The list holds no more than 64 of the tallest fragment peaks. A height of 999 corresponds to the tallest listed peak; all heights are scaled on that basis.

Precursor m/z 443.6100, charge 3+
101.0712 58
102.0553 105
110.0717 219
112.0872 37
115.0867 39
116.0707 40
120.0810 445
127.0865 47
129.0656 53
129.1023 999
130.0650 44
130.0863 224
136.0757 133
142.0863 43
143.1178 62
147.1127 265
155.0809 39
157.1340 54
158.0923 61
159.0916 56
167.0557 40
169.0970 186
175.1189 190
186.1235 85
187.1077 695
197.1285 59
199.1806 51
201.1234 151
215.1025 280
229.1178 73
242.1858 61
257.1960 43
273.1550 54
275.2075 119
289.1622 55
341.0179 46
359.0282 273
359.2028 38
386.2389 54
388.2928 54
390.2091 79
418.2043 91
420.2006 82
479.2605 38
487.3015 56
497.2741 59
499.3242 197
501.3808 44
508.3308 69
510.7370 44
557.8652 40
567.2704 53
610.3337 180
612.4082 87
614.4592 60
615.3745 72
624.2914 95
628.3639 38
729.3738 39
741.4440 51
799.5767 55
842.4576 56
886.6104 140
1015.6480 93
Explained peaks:
immonium E: 102.0553
y1-H2O: 129.1023
y1-NH3: 130.0863
y1: 147.1127
a2: 187.1077
b2: 215.1025
y2-H2O: 257.1960
SGK internal: 273.1550
y2: 275.2075
SGKL internal: 386.2389
y3: 388.2928
y9-H2O(2+): 499.3242
y4: 501.3808
y9(2+): 508.3308
y10(2+): 557.8652
y5: 614.4592
y11(2+): 615.3745
y7: 799.5767
y8: 886.6104
y9: 1015.6480
Best candidate: VDVESGKLIIKK
Est. probability: 99%
Modified residues: none; Formula: C60H109N15O18; Calculated mass: 1327.8075 Da; Mass error: +0.5 ppm; Explained intensity: 49%; Cleavages seen: 10 of 11; Organism: Homo sapiens; Observed mass: 1327.808 Da; Residues the ladder does not order: G6-K7

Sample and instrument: Species sampled: Homo sapiens. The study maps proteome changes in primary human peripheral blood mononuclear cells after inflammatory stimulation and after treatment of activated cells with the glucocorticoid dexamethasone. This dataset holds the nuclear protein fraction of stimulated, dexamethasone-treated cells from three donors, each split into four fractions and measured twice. Sample details: material: peripheral blood mononuclear cells; treatment: inflammatory stimulation plus dexamethasone; extract: nuclear proteins; method: Q Exactive LC-MS/MS. Peptides were produced with trypsin as the protease. Peptides were fragmented with HCD.